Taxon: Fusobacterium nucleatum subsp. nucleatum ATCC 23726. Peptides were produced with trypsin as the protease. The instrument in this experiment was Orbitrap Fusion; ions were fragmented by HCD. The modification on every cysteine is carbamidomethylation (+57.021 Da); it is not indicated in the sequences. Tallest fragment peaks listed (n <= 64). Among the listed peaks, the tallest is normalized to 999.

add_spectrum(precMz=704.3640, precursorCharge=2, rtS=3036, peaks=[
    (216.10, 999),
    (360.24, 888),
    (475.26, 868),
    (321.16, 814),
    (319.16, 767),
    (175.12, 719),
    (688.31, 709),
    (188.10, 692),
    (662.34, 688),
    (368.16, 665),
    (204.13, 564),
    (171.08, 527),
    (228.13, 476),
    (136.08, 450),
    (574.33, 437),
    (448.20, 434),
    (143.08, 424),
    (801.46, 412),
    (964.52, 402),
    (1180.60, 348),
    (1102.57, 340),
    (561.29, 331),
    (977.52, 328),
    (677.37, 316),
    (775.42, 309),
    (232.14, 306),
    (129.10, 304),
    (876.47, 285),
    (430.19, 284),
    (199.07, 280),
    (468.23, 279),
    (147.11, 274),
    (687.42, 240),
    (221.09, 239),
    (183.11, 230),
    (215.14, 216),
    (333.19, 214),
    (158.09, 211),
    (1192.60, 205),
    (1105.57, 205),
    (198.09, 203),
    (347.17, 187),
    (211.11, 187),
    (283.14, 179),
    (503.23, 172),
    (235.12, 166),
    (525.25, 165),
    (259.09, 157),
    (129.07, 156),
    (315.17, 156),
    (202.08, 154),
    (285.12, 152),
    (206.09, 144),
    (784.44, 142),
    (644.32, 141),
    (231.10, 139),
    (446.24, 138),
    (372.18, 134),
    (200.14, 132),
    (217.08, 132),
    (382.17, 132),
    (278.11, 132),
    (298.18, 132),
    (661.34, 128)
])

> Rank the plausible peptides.
LNSEYNLVDGRK (prob. 0.99)

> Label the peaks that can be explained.
129.10: y1-18, 136.08: immonium Y, 147.11: y1, 200.14: a2, 211.11: b2-17, 228.13: b2, 315.17: b3, 360.24: y3, 475.26: y4, 574.33: y5, 687.42: y6, 784.44: y7-17, 801.46: y7, 964.52: y8, 1180.60: y10

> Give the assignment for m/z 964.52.
The peak at m/z 964.52 comes from y8, that is, the last 8 residues (YNLVDGRK), charge 1+.

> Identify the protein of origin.
MORN repeat protein (HMPREF0397_0957, D5RCM2), residues 72 to 83.